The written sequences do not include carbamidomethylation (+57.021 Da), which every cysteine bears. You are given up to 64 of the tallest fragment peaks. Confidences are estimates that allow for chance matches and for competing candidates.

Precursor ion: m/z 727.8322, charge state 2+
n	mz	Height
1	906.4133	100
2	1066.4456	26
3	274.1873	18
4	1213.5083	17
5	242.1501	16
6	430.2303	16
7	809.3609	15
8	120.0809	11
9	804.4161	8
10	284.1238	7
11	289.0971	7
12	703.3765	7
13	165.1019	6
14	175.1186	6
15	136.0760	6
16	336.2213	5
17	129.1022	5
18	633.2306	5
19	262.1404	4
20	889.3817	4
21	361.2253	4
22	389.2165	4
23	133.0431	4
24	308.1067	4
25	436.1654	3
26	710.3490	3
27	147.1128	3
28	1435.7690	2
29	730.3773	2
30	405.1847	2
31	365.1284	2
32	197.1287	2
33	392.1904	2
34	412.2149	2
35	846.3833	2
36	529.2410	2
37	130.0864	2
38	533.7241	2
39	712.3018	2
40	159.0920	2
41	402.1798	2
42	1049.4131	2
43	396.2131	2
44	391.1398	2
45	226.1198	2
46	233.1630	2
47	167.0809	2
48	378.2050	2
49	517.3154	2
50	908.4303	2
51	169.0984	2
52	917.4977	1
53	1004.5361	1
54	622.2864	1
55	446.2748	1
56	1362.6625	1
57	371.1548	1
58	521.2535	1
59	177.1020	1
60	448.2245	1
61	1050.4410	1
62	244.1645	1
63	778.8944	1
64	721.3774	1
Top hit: GAIFCPPCYDVR
Confidence: high, 99%
Modifications: only the fixed ones
Formula: C64H95N17O18S2
Theoretical neutral mass: 1453.6482 Da
Mass error: +1.1 ppm
From protein: PDZ and LIM domain protein 7 (PDLIM7, Q9NR12)
Location: 325-336
Species: Homo sapiens
Observed mass: 1453.650 Da
Residues whose order the peaks leave open: G1-I3, C8-Y9
Fragment matches:
* 175.12 = y1
* 274.19 = y2
* 712.30 = y5
* 809.36 = y6
* 405.18 = y6^2
* 906.41 = y7
* 533.72 = y8^2
* 1213.51 = y9
* 242.15 = b3
* 389.22 = b4
* 1066.45 = b9
* 889.38 = y7-NH3
* 1049.41 = y8-NH3
* 361.23 = a4
* 308.11 = int. FC
* 633.23 = int. PPCYD
* 120.08 = imm. F
* 133.04 = imm. C(cam)
* 136.08 = imm. Y

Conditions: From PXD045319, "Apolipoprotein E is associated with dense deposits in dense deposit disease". Species sampled: Homo sapiens. enzyme=trypsin.